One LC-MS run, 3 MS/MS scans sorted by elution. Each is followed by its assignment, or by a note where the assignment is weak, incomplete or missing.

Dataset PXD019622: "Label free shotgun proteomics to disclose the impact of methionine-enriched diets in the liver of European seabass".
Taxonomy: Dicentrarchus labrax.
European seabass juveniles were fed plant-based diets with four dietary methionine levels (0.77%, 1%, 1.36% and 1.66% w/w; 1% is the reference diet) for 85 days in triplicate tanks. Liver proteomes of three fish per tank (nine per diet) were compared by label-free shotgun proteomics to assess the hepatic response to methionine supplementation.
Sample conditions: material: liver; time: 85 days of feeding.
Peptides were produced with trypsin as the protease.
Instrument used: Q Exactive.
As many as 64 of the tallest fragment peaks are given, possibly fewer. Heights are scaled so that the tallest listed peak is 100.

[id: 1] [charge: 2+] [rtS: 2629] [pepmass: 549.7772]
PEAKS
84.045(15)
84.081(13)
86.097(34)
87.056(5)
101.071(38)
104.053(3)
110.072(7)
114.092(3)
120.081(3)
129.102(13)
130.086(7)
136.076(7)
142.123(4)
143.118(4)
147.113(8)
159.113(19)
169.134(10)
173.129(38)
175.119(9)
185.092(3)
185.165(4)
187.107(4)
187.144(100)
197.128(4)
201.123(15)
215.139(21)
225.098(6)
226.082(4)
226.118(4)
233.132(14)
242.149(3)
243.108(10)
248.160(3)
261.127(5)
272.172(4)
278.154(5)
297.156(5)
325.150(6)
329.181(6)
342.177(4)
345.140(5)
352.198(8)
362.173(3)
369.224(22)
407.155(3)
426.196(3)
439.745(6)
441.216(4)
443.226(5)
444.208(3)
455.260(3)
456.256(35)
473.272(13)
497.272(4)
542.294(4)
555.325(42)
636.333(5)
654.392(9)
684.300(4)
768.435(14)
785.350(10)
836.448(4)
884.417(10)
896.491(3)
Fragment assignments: y1 147.113; y2 278.154; y3 441.216; y5 684.300; y6 785.350; y7 884.417; b2 215.139; y1-H2O 129.102; y1-NH3 130.086; y2-NH3 261.127; b2-H2O 197.128; a2 187.144; internal TNE 345.140; internal NEY 407.155; internal VTNE 444.208; imm. E-H2O 84.045; imm. K-NH3 84.081; imm. L/I 86.097; imm. N 87.056; imm. M 104.053; imm. Y 136.076
Assignment: TIVTNEYMK
How sure: fairly high, 90%
PTMs: none | Chemical formula: C48H79N11O16S | Error: -2.6 ppm | Cleavages seen: 6 of 8 | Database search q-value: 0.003 | Source protein: Phosphatidylinositol transfer protein beta isoform (pitpnb, A0A8P4G550) | Residues: 96-104

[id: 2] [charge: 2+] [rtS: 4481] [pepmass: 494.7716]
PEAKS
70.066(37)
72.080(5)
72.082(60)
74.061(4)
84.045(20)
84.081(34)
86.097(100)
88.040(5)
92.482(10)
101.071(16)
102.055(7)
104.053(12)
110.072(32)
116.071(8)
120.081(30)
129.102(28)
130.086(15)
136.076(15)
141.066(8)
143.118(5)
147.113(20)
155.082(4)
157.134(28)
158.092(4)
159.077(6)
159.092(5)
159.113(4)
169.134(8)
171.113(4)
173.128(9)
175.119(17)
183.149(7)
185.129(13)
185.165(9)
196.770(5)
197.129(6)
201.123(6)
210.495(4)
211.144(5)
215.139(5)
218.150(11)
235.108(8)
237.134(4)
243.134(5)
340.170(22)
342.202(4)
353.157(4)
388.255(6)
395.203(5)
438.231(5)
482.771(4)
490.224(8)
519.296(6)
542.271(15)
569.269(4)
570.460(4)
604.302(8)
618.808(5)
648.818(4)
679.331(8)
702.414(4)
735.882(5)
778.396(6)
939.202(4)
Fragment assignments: no assignments
Assignment: unidentified

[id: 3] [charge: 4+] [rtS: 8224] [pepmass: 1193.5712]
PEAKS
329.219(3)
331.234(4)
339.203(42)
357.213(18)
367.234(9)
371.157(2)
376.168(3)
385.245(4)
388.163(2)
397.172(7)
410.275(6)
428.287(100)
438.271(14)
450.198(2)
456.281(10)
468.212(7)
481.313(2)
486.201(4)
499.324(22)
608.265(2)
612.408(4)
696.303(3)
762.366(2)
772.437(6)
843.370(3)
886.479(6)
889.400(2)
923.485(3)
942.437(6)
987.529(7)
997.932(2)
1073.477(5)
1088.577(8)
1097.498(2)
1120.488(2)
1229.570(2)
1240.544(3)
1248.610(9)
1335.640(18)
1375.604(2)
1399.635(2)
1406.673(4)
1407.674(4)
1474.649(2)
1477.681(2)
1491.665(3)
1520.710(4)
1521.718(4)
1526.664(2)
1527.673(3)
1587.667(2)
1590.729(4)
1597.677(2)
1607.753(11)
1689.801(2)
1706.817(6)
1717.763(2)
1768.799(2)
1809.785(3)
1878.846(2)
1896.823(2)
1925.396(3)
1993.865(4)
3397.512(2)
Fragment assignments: no assignments
Assignment: unidentified